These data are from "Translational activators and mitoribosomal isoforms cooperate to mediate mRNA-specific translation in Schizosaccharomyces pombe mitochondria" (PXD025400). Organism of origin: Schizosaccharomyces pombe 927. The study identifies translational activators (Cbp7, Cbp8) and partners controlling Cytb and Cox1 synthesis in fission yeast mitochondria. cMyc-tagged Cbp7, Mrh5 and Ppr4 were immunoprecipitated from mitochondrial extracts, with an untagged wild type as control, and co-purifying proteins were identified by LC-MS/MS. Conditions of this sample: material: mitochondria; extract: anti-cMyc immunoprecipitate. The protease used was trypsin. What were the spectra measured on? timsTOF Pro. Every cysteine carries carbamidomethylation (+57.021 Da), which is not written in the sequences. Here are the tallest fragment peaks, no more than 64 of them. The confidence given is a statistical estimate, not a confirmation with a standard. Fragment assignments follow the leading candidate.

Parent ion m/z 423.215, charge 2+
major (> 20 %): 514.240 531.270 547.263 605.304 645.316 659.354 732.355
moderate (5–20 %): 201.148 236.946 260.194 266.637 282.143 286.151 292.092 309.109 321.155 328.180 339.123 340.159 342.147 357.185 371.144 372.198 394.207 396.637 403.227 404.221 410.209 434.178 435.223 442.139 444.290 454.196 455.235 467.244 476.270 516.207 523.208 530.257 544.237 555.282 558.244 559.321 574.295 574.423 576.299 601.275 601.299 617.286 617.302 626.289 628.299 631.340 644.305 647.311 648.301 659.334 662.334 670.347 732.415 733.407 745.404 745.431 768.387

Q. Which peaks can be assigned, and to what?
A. y4 = 531.270; y5 = 645.316; y6 = 732.355; y2-NH3 = 286.151; y4-NH3 = 514.240; y5-NH3 = 628.299; b4-H2O = 394.207

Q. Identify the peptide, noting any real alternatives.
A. LSNPMQR, high, 95%

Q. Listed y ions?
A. y4, y5 and y6.

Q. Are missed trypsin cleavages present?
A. Count: 0.

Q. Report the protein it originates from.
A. Mitochondrial escape protein 2 (yme2, O94689), residues 480 to 486.

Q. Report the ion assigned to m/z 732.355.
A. The annotation at m/z 732.355 is y6, which stands for the last 6 residues (SNPMQR), charge 1+.